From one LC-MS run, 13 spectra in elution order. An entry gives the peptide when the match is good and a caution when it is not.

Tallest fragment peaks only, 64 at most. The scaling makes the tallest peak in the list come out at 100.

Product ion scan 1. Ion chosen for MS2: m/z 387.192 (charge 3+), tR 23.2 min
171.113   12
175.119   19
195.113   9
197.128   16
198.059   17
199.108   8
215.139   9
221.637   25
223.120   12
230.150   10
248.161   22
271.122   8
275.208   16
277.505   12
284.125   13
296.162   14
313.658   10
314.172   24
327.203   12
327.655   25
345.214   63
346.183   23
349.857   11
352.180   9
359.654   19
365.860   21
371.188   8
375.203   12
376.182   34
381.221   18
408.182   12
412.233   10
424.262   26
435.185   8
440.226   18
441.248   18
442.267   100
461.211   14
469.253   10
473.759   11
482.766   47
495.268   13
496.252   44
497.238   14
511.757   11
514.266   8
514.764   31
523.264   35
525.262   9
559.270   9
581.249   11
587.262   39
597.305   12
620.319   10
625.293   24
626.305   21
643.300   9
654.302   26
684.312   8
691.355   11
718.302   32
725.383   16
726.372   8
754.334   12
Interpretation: MM[Oxidation]RPGEPPTK
Match confidence: 75%
Alternatives: M[Oxidation]MRPGEPPTK 20%
Peaks accounted for, assuming the first:
442.267,y4
345.214,y3
482.766,y9-64^2
718.302,b6
514.764,y9^2
654.302,b6-64
221.637,y4^2
248.161,y2
365.860,parent-64^3
359.654,b6^2
440.226,internal-RPGE
441.248,y8^2
725.383,y7
296.162,internal-PPT
284.125,internal-PGE
327.203,y3-18
408.182,b7^2
230.150,y2-18
525.262,b5-64
371.188,b3-64
435.185,b3

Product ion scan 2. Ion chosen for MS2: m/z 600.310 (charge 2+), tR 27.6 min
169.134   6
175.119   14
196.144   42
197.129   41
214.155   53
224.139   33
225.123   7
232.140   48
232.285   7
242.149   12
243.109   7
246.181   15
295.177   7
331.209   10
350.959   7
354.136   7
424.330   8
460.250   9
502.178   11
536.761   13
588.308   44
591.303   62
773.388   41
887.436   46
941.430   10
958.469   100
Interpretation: QLANGQQEVGR
Match confidence: 99%
Alternatives: n/a
Theoretical neutral mass: 1198.6054 Da
Peaks accounted for:
958.469,y9
591.303,parent-18^2
214.155,a2
232.140,y2
887.436,y8
588.308,y5
773.388,y7
224.139,b2-18
175.119,y1
242.149,b2
331.209,y3
460.250,y4
295.177,b3-18
243.109,internal-ANG
225.123,b2-17

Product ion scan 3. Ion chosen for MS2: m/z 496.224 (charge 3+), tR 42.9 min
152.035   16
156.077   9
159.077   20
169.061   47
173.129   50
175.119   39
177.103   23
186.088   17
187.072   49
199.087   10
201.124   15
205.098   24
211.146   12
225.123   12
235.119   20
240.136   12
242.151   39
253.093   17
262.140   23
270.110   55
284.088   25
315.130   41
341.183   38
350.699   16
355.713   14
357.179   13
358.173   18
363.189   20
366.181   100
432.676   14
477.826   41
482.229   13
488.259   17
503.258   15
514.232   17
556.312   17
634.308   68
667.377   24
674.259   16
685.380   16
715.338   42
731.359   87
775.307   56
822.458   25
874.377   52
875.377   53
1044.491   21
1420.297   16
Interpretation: GQDAAGIVTC[Carbamidomethyl]HDDK
Match confidence: 99%
Alternatives: n/a
Theoretical neutral mass: 1485.6518 Da
Peaks accounted for:
775.307,y6
875.377,y7 isotope
874.377,y7
169.061,b2-17
284.088,b3-17
262.140,y2
1044.491,y9
186.088,b2
514.232,y4
674.259,y5

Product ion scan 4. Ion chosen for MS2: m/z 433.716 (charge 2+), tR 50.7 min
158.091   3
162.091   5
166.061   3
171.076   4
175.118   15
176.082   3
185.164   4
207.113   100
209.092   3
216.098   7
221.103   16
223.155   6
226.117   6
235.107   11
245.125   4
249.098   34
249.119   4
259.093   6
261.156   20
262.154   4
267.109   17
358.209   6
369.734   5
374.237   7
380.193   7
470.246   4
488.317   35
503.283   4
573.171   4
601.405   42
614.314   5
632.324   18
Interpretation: SFEELNK
Match confidence: 98%
Alternatives: n/a
Theoretical neutral mass: 865.4181 Da
Peaks accounted for:
207.113,a2
261.156,y2
632.324,y5
235.107,b2
374.237,y3
259.093,internal-EE
614.314,y5-18
503.283,y4

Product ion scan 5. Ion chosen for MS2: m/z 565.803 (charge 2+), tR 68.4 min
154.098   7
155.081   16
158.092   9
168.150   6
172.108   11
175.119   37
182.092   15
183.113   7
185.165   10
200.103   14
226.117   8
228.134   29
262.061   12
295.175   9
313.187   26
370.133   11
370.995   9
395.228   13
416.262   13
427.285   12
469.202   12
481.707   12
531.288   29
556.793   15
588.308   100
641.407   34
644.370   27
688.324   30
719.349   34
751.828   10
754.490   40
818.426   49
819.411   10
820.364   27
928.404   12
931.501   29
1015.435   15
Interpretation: QALVMPSTQR
Match confidence: 99%
Alternatives: n/a
Theoretical neutral mass: 1129.5914 Da
Peaks accounted for:
588.308,y5
818.426,y7
175.119,y1
719.349,y6
931.501,y8
313.187,b3
182.092,b2-18
556.793,parent-18^2
200.103,b2
395.228,b4-17
172.108,a2
158.092,y1-17
295.175,b3-18

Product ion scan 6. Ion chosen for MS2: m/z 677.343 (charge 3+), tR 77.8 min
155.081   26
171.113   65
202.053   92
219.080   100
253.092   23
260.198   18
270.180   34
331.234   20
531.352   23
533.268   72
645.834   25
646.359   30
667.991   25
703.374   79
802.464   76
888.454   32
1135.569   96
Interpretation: VAVIHDKDTYGQGLADATR
Match confidence: 90%
Alternatives: n/a
Theoretical neutral mass: 2029.0229 Da
Peaks accounted for:
703.374,y7
533.268,y5
171.113,b2
270.180,b3
888.454,y9

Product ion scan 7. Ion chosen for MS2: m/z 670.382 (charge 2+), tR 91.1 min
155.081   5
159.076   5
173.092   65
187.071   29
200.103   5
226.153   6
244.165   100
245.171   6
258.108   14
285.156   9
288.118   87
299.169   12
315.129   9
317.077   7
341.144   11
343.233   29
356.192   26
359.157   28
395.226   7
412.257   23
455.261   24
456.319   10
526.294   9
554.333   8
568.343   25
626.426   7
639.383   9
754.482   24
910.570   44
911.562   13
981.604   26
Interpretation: TADAAGVQAVIVPK
Match confidence: 99%
Alternatives: n/a
Theoretical neutral mass: 1338.7507 Da
Peaks accounted for:
244.165,y2
288.118,b3
173.092,b2
910.570,y9
187.071,internal-AD
343.233,y3
359.157,b4
981.604,y10
356.192,internal-AGVQ
754.482,y7
412.257,internal-QAVI
258.108,internal-ADA
299.169,internal-VQA
341.144,b4-18
456.319,y4
285.156,internal-GVQ
315.129,internal-DAAG
626.426,y6
226.153,y2-18
200.103,internal-QA
159.076,internal-AD-28
155.081,b2-18

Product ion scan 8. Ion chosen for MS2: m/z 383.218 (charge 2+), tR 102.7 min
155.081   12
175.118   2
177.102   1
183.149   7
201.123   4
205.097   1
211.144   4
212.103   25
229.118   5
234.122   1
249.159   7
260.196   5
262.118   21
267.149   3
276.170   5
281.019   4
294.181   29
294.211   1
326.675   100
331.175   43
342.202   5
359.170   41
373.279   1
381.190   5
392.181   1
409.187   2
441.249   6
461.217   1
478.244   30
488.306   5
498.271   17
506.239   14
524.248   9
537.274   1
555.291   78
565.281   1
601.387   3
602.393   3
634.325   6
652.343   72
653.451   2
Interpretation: IPGGFFK
Match confidence: 99%
Alternatives: n/a
Theoretical neutral mass: 764.4221 Da
Peaks accounted for:
326.675,y6^2
555.291,y5
652.343,y6
359.170,internal-PGGF
294.181,y2
212.103,internal-PGG
262.118,internal-GGF
498.271,y4
506.239,internal-PGGFF
155.081,internal-PG
183.149,a2
441.249,y3
276.170,y2-18
211.144,b2
409.187,internal-GGFF
205.097,internal-GF
177.102,internal-GF-28

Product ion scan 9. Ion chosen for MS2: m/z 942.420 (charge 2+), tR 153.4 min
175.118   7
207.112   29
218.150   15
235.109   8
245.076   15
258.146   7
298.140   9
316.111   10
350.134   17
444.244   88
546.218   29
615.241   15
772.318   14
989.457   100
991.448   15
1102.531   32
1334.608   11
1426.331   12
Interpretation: SFDEATMLPFADDPEAK
Match confidence: 90%
Alternatives: n/a
Theoretical neutral mass: 1882.8295 Da
Peaks accounted for:
989.457,y9
444.244,y4
1102.531,y10
546.218,internal-PFADD
207.112,a2
350.134,b3
245.076,internal-DE
218.150,y2
1334.608,y12
316.111,internal-DEA
298.140,internal-PEA
235.109,b2

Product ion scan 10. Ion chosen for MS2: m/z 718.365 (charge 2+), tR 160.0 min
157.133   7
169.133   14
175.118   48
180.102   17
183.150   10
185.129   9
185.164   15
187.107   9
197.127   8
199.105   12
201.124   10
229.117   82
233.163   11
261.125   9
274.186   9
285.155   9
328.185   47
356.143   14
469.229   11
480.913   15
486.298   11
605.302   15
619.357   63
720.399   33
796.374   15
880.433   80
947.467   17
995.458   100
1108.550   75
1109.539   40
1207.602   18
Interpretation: IDVLDC[Carbamidomethyl]TPSLFR
Match confidence: 99%
Alternatives: n/a
Theoretical neutral mass: 1434.7177 Da
Peaks accounted for:
995.458,y8
229.117,b2
880.433,y7
1108.550,y9
619.357,y5
175.118,y1
328.185,b3
720.399,y6
1207.602,y10
199.105,internal-TP
201.124,a2

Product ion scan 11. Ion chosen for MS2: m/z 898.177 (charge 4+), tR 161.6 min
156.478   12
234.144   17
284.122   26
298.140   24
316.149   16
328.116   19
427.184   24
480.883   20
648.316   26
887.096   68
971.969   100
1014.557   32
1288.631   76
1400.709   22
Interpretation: LSDVLSGYIDPDDGSLPAEEVEPVNLKDDSADSK
Match confidence: 60%
Alternatives: n/a
Peaks accounted for:
971.969,y18^2
1288.631,y12
648.316,y18^3
298.140,b3-18
427.184,internal-PAEE
328.116,internal-DPD
234.144,y2
316.149,b3

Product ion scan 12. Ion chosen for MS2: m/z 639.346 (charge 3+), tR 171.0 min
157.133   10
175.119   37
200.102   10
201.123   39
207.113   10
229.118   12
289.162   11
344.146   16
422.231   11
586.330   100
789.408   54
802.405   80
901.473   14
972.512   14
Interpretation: FSIAALAQAAAVSEPTVNR
Match confidence: 90%
Alternatives: n/a
Theoretical neutral mass: 1915.0163 Da
Peaks accounted for:
586.330,y5
802.405,y7
201.123,internal-SI
175.119,y1
972.512,y9
901.473,y8
289.162,y2
200.102,internal-AQ
207.113,a2

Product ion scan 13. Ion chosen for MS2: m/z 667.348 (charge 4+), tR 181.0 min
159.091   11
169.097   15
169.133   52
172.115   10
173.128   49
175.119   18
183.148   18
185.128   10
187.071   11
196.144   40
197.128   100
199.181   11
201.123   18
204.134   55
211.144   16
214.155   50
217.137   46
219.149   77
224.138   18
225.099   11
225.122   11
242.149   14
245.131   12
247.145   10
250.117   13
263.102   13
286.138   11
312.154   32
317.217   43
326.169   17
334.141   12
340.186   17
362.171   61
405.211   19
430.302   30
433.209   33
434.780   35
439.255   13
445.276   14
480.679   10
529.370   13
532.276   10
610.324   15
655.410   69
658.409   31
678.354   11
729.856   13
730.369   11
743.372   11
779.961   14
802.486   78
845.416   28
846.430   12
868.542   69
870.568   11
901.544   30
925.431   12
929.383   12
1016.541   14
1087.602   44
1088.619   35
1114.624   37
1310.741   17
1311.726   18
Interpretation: QLTVADSHFDNKPVDMPLEVLLGK
Match confidence: 90%
Alternatives: n/a
Theoretical neutral mass: 2665.3785 Da
Peaks accounted for:
868.542,y8
204.134,y2
214.155,a2
317.217,y3
1114.624,y10
434.780,y8^2
312.154,internal-PVD
658.409,y6
430.302,y4
224.138,b2-18
326.169,b3-17
1310.741,y12
340.186,internal-PLE
610.324,b6-18
242.149,b2
529.370,y5
439.255,internal-PLEV
286.138,internal-VAD
225.122,b2-17

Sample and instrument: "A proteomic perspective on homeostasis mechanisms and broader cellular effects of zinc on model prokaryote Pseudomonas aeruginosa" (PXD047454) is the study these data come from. Source species: Pseudomonas aeruginosa PAO1. Conditions of this sample: material: cells; medium: M9 minimal medium; time: 16 h (mid-log phase). For digestion, trypsin was used. Instrument for these spectra: Q Exactive.